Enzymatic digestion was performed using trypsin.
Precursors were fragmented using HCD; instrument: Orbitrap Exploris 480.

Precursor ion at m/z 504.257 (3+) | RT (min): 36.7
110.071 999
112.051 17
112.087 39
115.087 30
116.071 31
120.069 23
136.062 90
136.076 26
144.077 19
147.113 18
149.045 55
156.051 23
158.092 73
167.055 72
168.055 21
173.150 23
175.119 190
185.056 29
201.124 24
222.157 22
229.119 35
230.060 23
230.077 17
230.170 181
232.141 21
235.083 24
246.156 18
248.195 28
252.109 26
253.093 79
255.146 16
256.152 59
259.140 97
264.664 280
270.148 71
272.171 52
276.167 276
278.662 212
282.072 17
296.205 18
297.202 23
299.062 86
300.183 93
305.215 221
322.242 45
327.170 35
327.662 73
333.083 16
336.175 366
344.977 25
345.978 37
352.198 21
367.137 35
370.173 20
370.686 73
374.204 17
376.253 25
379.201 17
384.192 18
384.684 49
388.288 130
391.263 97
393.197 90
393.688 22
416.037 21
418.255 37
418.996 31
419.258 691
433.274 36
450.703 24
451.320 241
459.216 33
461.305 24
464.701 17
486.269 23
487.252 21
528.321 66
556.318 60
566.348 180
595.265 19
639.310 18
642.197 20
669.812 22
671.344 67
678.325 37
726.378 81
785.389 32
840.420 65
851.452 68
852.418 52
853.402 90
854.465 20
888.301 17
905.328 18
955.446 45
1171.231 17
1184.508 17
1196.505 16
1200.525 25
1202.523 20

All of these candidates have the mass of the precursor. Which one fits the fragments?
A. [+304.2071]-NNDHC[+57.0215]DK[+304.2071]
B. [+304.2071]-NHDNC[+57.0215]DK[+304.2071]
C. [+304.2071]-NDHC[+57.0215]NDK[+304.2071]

[+304.2071]-NHDNC[+57.0215]DK[+304.2071], option B.

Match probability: 99%
Assigned peaks: H immonium (110.071), int. DN (230.077), int. HD (253.093), b2-NH3²⁺ (270.148), b2²⁺ (278.662), whole tag (305.215), b3-H2O²⁺ (327.170), b3-NH3²⁺ (327.662), b3²⁺ (336.175), int. HDN (367.137), b4-H2O²⁺ (384.192), b4-NH3²⁺ (384.684), a1 (391.263), b4²⁺ (393.197), b1 (419.258), y1 (451.320), b5-NH3²⁺ (464.701), a2 (528.321), b2 (556.318), y2 (566.348), b3 (671.344), y3 (726.378), b4 (785.389), y4 (840.420), y5 (955.446)